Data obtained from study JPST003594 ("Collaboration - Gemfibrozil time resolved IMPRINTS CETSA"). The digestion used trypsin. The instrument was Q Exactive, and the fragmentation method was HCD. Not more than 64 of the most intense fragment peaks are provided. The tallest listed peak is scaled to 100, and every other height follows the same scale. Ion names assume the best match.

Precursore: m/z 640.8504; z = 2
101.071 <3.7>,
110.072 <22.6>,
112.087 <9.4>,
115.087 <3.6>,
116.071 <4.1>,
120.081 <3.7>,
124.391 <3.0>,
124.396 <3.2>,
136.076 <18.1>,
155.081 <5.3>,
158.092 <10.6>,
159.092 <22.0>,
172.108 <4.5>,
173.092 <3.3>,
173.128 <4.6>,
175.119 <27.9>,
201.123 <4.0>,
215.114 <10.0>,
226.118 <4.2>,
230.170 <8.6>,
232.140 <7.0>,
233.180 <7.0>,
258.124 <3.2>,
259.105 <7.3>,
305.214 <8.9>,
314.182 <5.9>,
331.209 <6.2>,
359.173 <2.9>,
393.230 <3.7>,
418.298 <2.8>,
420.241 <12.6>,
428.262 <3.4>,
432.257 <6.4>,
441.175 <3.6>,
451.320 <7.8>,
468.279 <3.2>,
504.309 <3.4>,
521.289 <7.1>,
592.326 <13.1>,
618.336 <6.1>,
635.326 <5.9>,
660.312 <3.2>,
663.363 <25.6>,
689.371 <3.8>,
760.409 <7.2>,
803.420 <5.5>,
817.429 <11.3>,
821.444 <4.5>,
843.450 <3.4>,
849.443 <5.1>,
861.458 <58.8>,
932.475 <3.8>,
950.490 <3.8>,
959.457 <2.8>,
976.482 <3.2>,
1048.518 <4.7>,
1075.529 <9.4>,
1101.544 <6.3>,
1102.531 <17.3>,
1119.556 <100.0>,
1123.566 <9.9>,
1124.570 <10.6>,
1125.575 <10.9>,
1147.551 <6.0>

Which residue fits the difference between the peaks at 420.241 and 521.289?
A gap of 101.048 fits threonine (T), residue mass 101.048.

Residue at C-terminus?
Arginine, R.

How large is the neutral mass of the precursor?
The calculation (m/z − 1.00728) × 2 returns 1279.686 Da.

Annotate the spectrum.
y(8) (861.458); y(1) (175.119); b(4) (663.363); imm. W (159.092); b(3) (592.326); b(1) (420.241); y(1)-NH3 (158.092); y(2)-NH3 (215.114); imm. R-NH3 (112.087); whole tag (305.214); y(7) (760.409); b(2) (521.289); y(2) (232.140); y(4) (432.257); y(3) (331.209); y(5) (618.336); y(3)-NH3 (314.182); b(5) (849.443); a(5) (821.444); y(6) (689.371); b(6)-H2O (932.475); b(6) (950.490); y(8)-H2O (843.450); int. AWT (359.173)

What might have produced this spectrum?
(+304.21)-DTAAWTVGR
Estimated probability: 99%

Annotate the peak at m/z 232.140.
m/z 232.140: y(2), the last 2 residues (GR), charge 1+.